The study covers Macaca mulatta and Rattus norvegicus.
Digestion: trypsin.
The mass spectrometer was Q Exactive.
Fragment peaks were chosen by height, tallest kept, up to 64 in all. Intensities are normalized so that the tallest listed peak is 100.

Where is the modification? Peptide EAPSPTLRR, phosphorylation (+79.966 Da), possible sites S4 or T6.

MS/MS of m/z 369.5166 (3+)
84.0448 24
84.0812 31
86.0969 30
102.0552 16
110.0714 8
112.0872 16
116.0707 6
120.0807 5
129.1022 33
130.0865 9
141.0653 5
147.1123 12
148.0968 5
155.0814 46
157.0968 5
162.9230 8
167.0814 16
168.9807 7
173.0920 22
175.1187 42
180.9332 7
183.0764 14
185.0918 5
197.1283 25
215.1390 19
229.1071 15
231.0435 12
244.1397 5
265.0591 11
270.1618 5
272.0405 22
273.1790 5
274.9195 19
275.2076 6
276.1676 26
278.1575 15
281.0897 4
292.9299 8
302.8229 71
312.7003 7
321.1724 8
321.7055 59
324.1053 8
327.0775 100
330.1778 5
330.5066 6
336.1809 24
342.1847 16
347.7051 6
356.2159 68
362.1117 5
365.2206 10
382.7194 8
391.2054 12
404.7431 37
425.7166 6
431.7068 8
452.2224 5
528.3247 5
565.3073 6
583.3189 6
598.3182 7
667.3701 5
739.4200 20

Take y4++ at 273.1790 and y5++ at 321.7055: this evidence fits S4 and not T6. The modification lies on S4, hence EAPS(+79.97)PTLRR.

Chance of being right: 99%
Ion assignments: immonium E-H2O at 84.0448; immonium L/I at 86.0969; a1+ at 102.0552; immonium R-NH3 at 112.0872; a2+ at 173.0920; y1+ at 175.1187; b2-H2O+ at 183.0764; y4++ at 273.1790; y7+++ at 302.8229; y5-H2O++ at 312.7003; y5++ at 321.7055; y6-H3PO4++ at 356.2159; internal PS(+79.97)P at 362.1117; y7-H3PO4++ at 404.7431; y4-NH3+ at 528.3247